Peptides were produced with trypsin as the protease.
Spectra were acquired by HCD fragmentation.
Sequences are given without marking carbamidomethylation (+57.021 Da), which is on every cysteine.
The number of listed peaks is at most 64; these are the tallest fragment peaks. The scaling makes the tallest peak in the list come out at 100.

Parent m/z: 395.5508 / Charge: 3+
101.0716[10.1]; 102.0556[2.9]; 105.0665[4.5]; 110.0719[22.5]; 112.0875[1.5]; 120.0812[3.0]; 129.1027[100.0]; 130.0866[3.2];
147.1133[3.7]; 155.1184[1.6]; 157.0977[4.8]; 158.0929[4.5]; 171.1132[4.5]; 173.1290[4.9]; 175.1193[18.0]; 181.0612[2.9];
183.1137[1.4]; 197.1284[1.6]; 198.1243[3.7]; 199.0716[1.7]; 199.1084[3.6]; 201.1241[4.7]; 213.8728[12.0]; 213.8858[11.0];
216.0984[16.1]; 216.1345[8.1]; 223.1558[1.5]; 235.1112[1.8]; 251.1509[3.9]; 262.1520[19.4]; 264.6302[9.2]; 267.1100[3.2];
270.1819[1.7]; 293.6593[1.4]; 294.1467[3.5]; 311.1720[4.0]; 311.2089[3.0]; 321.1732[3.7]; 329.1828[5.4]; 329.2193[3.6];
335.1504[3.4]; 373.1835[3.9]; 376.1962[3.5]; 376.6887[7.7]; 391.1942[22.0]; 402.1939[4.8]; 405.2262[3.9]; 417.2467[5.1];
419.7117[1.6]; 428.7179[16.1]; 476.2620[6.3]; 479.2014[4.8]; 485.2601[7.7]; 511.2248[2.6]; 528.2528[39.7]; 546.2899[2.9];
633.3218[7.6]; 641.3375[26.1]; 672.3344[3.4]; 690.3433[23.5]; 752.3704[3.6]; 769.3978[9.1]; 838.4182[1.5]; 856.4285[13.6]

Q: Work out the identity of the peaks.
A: imm Q at 101.0716, imm E at 102.0556, imm H at 110.0719, imm R-17 at 112.0875, y1-17 at 158.0929, internal-LS-28 at 173.1290, y1 at 175.1193, internal-LS-18 at 183.1137, b2-18 at 198.1243, b2-17 at 199.1084, internal-LS at 201.1241, internal-SQ at 216.0984, b2 at 216.1345, internal-LH-28 at 223.1558, internal-LH at 251.1509, y2 at 262.1520, y4^2 at 264.6302, internal-HE at 267.1100, internal-LSQ-18 at 311.1720, b3-18 at 311.2089, y5^2 at 321.1732, internal-LSQ at 329.1828, b3 at 329.2193, y3-18 at 373.1835, y6-18^2 at 376.1962, y6-17^2 at 376.6887, y3 at 391.1942, y7-18^2 at 419.7117, y7^2 at 428.7179, y8^2 at 485.2601, y4-17 at 511.2248, y4 at 528.2528, y5 at 641.3375, y6-17 at 752.3704, y6 at 769.3978, y7-18 at 838.4182, y7 at 856.4285

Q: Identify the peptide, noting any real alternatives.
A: SKLSQLHESR - 99%

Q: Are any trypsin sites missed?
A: 1: after K2.

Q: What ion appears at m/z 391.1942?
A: m/z 391.1942 corresponds to y3, i.e. the last 3 residues (ESR), charge 1+.

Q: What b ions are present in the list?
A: b2 and b3.

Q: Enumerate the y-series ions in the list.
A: y1, y2, y3, y4, y5, y6, y7 and y8.